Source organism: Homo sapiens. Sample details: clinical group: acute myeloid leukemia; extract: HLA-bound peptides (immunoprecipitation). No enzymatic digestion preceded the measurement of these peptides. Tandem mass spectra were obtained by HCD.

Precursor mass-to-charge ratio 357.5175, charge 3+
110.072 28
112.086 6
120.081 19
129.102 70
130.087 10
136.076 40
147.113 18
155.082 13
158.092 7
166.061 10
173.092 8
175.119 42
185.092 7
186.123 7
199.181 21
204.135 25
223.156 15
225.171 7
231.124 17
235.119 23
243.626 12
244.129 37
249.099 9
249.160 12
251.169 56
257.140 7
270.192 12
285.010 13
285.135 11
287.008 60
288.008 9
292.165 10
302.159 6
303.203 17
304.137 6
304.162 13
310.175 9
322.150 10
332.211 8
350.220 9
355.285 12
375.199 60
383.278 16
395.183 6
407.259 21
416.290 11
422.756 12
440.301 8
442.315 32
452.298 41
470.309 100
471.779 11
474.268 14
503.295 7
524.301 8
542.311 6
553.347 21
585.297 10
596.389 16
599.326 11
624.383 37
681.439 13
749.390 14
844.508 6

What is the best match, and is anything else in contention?
SPHFQVAER
Reliability: 99%

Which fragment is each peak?
110.072 immonium H | 112.086 immonium R-NH3 | 120.081 immonium F | 158.092 y1-NH3+ | 175.119 y1+ | 185.092 b2+ | 304.137 b3-H2O+ | 304.162 y2+ | 322.150 b3+ | 375.199 y3+ | 474.268 y4+ | 585.297 y5-NH3+ | 749.390 y6+

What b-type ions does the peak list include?
b2 and b3.

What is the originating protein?
Serine/threonine-protein phosphatase 2A 56 kDa regulatory subunit beta isoform (PPP2R5B, Q15173), residues 368 to 376; number of other genes with the same peptide: 3.

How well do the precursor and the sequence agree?
Calc. m/z 357.5174, error +0.2 ppm.

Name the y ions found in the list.
y1, y2, y3, y4 and y6.